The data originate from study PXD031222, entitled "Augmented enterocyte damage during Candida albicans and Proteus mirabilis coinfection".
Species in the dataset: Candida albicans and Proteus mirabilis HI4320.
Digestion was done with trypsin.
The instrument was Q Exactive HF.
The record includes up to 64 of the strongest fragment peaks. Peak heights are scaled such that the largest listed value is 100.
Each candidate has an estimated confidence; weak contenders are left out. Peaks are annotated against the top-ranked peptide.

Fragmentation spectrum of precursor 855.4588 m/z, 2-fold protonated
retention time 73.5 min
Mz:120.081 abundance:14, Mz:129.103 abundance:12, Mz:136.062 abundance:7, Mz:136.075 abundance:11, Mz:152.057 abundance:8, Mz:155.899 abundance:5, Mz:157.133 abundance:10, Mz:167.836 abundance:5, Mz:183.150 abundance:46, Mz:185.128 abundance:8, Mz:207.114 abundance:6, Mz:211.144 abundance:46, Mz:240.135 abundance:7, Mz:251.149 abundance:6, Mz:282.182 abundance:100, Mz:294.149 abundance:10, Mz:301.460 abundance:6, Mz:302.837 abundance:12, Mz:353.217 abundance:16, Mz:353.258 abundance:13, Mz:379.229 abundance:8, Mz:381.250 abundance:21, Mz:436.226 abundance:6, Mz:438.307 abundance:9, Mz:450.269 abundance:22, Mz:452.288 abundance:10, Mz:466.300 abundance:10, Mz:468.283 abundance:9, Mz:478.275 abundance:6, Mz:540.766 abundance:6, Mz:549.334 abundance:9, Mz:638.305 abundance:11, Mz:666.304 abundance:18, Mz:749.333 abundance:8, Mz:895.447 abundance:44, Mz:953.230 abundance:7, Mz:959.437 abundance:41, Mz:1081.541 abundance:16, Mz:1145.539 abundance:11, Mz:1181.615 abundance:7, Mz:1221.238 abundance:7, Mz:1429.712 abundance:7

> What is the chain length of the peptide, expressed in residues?
Residues: 16.

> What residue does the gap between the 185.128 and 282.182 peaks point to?
The spacing of 97.054 matches proline (P), whose residue mass is 97.053.

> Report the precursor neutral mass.
Taking the proton mass 1.00728 off the m/z and then multiplying by 2 gives 1708.903 Da.

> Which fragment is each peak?
294.149 y2 +M(+15.99)K, 478.275 y4 +AL, 638.305 y5 +C(+57.02), 959.437 y8 +PSH, 1145.539 y10 +SV, 185.128 b2 +AL, 282.182 b3 +P, 466.300 b5 +LA, 129.103 y1-H2O, 895.447 y8-CH4SO, 1081.541 y10-CH4SO, 157.133 a2, 438.307 a5, 381.250 int PLAV, 468.283 int PLAVS, 666.304 int PSHC(+57.02)AL

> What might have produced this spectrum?
ALPLAVSVPSHC(+57.02)ALM(+15.99)K
Probability: 98%